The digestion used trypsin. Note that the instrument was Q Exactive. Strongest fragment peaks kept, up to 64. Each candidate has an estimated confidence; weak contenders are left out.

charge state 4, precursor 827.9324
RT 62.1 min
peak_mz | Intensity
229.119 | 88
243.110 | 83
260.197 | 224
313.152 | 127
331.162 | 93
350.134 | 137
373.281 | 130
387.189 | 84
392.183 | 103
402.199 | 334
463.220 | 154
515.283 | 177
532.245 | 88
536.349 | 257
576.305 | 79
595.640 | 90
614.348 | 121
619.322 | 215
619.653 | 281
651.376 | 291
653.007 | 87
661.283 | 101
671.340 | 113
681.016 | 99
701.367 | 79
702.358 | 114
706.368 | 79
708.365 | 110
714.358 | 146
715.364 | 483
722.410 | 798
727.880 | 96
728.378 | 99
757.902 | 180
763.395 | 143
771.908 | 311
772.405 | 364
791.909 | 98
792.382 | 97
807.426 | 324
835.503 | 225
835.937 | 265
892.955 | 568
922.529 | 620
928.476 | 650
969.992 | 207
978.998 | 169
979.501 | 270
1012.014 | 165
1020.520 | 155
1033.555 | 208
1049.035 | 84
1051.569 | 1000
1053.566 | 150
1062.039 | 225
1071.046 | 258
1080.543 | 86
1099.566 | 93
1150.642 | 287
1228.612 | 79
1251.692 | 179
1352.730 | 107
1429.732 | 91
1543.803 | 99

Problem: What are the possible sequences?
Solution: TTQAIVVGHHGEAQIAGNATTTVESLADYLIK
Est. probability: 0.99

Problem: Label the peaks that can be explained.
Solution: 260.197 y2 | 373.281 y3 | 536.349 y4 | 651.376 y5 | 722.410 y6 | 835.503 y7 | 922.529 y8 | 1051.569 y9 | 1150.642 y10 | 1251.692 y11 | 1352.730 y12 | 331.162 b3 | 402.199 b4 | 515.283 b5 | 614.348 b6 | 1429.732 b14 | 715.364 b14(2+) | 771.908 b15(2+) | 807.426 b16(2+) | 835.937 b17(2+) | 892.955 b18(2+) | 595.640 b18(3+) | 928.476 b19(2+) | 619.322 b19(3+) | 978.998 b20(2+) | 653.007 b20(3+) | 979.501 b29(3+) | 1033.555 y9-H2O | 313.152 b3-H2O | 706.368 b14-H2O(2+) | 763.395 b15-NH3(2+) | 969.992 b20-H2O(2+) | 1020.520 b21-H2O(2+) | 1071.046 b22-H2O(2+) | 1228.612 b25-H2O(2+) | 229.119 int. VE | 243.110 int. AGN | 350.134 int. ADY | 387.189 int. SLAD | 392.183 int. DYL | 463.220 int. LADY | 619.653 b19(3+) M+1 | 772.405 b15(2+) M+1